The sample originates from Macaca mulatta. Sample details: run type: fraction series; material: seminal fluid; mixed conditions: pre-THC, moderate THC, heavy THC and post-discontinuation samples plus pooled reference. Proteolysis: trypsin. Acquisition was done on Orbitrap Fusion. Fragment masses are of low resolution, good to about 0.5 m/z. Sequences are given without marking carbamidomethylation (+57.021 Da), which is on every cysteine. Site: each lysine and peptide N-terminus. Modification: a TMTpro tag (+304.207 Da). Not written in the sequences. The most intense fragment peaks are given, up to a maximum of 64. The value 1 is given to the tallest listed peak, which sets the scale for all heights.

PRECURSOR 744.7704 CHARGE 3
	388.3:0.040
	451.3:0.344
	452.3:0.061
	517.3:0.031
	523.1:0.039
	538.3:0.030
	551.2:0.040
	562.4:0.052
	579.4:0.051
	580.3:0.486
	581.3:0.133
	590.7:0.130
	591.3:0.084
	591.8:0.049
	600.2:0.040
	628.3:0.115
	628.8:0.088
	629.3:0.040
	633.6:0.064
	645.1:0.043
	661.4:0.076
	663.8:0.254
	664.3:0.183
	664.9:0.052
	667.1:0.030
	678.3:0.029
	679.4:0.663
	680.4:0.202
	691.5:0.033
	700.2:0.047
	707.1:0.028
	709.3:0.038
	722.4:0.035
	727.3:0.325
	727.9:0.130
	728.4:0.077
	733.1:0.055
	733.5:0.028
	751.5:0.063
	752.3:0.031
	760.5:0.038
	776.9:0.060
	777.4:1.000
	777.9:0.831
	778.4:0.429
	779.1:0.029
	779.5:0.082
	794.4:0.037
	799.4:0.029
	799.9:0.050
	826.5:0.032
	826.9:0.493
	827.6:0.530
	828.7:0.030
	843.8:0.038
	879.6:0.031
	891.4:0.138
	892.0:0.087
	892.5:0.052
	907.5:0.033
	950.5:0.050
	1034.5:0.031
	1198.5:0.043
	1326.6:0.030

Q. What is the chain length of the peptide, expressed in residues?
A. 15 residues in total.

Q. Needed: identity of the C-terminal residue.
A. That is lysine (K).

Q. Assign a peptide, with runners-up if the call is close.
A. FVTVQATFGAQVVEK [0.99]

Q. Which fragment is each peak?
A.
| m/z | ion |
|---|---|
| 451.3 | y1 |
| 551.2 | b2 |
| 562.4 | y2-H2O |
| 580.3 | y2 |
| 581.3 | y2+i |
| 628.3 | b9(2+) |
| 661.4 | y3-H2O |
| 663.8 | b10(2+) |
| 679.4 | y3 |
| 680.4 | y3+i |
| 727.9 | b11(2+) |
| 751.5 | b4 |
| 752.3 | b4+i |
| 760.5 | y4-H2O |
| 777.4 | b12(2+) |
| 778.4 | y4 |
| 826.9 | b13(2+) |
| 879.6 | b5 |
| 892.0 | b14(2+) |
| 950.5 | b6 |
| 1326.6 | b10 |

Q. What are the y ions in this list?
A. y1, y2, y3 and y4.

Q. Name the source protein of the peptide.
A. Complement C3 (C3, H9EXI6), residues 105 to 119; number of other genes with the same peptide: 1.

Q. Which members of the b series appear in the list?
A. b2, b4, b5, b6, b9, b10, b11, b12, b13 and b14.